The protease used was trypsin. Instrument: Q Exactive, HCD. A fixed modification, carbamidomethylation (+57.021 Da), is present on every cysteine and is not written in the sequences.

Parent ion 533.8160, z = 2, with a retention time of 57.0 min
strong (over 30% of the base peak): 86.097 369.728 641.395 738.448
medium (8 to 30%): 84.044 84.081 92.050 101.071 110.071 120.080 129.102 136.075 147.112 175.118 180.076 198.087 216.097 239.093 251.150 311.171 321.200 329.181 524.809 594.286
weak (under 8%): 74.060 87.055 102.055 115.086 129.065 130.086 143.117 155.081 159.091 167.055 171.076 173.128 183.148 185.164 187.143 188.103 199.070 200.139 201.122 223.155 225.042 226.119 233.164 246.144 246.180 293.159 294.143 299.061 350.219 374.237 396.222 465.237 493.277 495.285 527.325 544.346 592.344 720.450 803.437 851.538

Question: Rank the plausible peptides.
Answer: QSLPPGLQVK - very strong

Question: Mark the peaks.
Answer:
* 147.112 = y1
* 246.180 = y2
* 374.237 = y3
* 544.346 = y5
* 641.395 = y6
* 321.200 = y6²⁺
* 738.448 = y7
* 369.728 = y7²⁺
* 851.538 = y8
* 216.097 = b2
* 329.181 = b3
* 129.102 = y1-H2O
* 130.086 = y1-NH3
* 198.087 = b2-H2O
* 199.070 = b2-NH3
* 311.171 = b3-H2O
* 803.437 = b8-H2O
* 101.071 = a1
* 188.103 = a2
* 524.809 = p-H2O²⁺
* 155.081 = PG internal
* 173.128 = SL-CO internal
* 201.122 = SL internal
* 396.222 = PGLQ internal
* 493.277 = PPGLQ internal
* 592.344 = PPGLQV internal
* 84.044 = immonium Q-NH3
* 84.081 = immonium K-NH3
* 86.097 = immonium L/I

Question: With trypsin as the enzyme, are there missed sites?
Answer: No missed cleavages.

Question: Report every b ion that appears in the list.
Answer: b2 and b3.

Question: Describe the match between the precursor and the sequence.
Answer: The calculated m/z comes out at 533.8164, for an error of -0.7 ppm.